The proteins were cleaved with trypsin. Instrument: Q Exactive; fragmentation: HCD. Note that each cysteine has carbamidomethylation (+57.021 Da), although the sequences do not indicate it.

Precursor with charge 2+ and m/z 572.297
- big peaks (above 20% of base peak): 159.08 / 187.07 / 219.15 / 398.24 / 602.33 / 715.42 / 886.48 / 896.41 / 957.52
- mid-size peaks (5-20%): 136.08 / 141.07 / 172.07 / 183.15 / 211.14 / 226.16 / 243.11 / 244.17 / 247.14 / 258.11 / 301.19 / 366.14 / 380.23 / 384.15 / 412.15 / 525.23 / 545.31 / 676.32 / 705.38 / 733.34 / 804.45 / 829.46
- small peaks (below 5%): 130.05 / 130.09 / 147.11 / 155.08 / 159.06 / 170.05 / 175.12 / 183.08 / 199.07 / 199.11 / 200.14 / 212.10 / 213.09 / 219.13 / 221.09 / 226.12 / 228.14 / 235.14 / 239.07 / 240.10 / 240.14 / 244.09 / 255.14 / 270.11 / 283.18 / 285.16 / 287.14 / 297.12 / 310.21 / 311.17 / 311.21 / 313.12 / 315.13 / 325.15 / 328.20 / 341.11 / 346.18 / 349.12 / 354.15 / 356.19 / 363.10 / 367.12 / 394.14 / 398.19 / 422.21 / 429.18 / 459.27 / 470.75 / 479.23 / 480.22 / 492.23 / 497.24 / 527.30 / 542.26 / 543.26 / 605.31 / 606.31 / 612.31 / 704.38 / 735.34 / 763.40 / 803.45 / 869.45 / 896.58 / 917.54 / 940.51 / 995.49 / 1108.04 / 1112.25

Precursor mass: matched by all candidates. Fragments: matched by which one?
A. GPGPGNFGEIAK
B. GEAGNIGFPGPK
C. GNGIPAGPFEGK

Chosen: B (GEAGNIGFPGPK).

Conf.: very strong
Ions assigned: y1-NH3 (130.09); y1 (147.11); internal PG (155.08); a2 (159.08); internal GN (172.07); b2 (187.07); internal NI-CO (200.14); y2-H2O (226.16); internal NI (228.14); b3-H2O (240.10); internal AGN (243.11); y2 (244.17); b3 (258.11); y3-H2O (283.18); internal GNI (285.16); a4 (287.14); b4-H2O (297.12); y3 (301.19); b4 (315.13); internal AGNI (356.19); y4-H2O (380.23); y4 (398.24); b5-NH3 (412.15); b5 (429.18); y10-NH3 2+ (470.75); b6-NH3 (525.23); b6 (542.26); y5 (545.31); y6 (602.33); y7 (715.42); y8 (829.46); y9-NH3 (869.45); y9 (886.48); y10 (957.52)
Likely interfering peptide: GAPLVVICQGK, 2+, precursor 571.33. Ions: b3 (226.12); y4 (492.23); y5 (605.31); y6 (704.38); y7 (803.45)